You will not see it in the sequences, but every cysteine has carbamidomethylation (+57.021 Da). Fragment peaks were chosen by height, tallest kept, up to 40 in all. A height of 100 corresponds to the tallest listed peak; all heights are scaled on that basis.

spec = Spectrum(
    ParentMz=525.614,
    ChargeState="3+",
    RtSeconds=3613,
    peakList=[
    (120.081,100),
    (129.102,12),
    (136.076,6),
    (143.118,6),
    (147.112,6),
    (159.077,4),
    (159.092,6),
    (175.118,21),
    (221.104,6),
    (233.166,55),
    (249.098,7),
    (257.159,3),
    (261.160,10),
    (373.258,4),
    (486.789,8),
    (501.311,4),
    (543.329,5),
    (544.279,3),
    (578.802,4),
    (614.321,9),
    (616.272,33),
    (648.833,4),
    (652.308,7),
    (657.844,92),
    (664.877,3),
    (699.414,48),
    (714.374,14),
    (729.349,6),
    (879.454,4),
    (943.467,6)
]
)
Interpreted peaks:
mz,ion
175.118,y1 +R
373.258,y3 +VV
501.311,y4 +Q
699.414,y6 +PT
943.467,y8 +ED
578.802,y10 2+ +GR
614.321,y11 2+ +A
657.844,y12 2+ +S
714.374,y13 2+ +L
261.160,b2 +FL
257.159,y2-NH3
648.833,y12-H2O 2+
233.166,a2
159.077,int(SA)
120.081,imm F
Leading candidate: FLSAGREDPTQVVR
Match confidence: 99%
Modifications: none; Chemical formula: C68H111N21O22; Share of listed intensity explained: 76%; Backbone bonds with an ion: 9 of 13; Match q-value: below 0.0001; Observed mass: 1573.820 Da; Residues the ladder does not order: G5-R6, E7-D8, P9-T10

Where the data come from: This sample is of Rattus norvegicus origin. The digest was prepared with trypsin. The measurements were made on Q Exactive.